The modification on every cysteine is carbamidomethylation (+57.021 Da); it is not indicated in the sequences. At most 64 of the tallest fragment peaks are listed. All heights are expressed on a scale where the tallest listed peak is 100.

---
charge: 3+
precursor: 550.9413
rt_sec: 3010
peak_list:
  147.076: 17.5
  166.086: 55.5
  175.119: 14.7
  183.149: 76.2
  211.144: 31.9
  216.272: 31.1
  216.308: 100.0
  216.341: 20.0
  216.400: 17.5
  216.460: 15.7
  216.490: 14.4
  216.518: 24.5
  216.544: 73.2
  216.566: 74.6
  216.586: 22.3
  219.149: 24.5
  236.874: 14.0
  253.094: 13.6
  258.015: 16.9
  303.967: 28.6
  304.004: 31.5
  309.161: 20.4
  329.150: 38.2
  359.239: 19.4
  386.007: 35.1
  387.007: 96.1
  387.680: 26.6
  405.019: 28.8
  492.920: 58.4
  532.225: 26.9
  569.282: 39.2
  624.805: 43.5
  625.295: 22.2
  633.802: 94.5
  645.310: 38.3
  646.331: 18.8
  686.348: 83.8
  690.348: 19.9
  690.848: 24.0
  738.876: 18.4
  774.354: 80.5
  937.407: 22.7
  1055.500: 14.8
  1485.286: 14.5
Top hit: SSPIEGLSGHPDDIAR
Match probability: 0.90
PTMs: none
Elemental formula: C69H111N21O26
Matched intensity: 28%
Measured neutral mass: 1649.802 Da
Fragment ions:
mz,ion
147.08,a2
175.12,y1
359.24,y3
492.92,y14+++
569.28,y11++
624.81,y12-H2O++
625.30,y12-NH3++
633.80,y12++
686.35,y6
690.35,y13++
690.85,y13++ 13C
738.88,y14++

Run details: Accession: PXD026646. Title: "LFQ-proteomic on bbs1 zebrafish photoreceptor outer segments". The sample is from Danio rerio. Sample details: material: photoreceptor outer segments (retina); genotype: wild type sibling; time: adult, 5 months; extract: sucrose gradient enriched outer segments. Protease for the digest: trypsin. Instrument: Q Exactive HF (fragmentation by HCD).